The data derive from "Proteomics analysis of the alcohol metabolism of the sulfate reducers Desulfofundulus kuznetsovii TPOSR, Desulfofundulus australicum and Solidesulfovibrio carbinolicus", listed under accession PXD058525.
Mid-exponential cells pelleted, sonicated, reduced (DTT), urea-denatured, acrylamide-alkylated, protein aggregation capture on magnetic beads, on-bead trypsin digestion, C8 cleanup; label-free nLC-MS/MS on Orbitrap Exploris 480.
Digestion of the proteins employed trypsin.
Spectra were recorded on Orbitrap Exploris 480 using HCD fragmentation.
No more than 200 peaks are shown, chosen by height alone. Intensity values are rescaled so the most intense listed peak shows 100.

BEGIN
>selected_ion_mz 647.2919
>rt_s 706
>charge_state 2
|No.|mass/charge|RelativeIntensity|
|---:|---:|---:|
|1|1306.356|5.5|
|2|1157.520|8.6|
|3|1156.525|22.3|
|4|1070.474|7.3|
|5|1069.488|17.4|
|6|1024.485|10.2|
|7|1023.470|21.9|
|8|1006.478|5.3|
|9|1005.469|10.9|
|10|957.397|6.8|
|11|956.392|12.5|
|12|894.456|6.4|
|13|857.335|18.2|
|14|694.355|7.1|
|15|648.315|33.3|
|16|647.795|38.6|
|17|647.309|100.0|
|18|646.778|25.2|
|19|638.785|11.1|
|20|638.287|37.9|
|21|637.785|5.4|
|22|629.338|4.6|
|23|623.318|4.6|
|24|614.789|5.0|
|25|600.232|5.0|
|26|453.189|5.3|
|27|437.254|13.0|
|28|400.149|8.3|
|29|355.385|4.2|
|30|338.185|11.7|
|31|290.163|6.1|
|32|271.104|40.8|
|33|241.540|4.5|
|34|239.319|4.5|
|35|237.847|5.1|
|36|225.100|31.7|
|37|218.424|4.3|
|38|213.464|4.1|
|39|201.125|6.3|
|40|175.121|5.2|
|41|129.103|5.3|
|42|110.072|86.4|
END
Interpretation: HSLVGEAEAEHD
Estimated confidence: high, 99%
Competing matches: none
Elemental formula: C53H80N16O22; Precursor error: +4.6 ppm; Bond coverage: 8 of 11; Stretches of unproven order: G5-E6, E8-A9, H11-D12
Matched peaks: Imm-H 110.072 | SL internal 201.125 | b2 225.100 | y2 271.104 | b3 338.185 | y3 400.149 | b4 437.254 | y5 600.232 | b6 623.318 | p-H2O²⁺ 638.287 | p-H2O²⁺ M+1 638.785 | b7 694.355 | y8 857.335 | y9 956.392 | y9 M+1 957.397 | b10-H2O 1005.469 | b10-H2O M+1 1006.478 | b10 1023.470 | y10 1069.488 | y11 1156.525 | y11 M+1 1157.520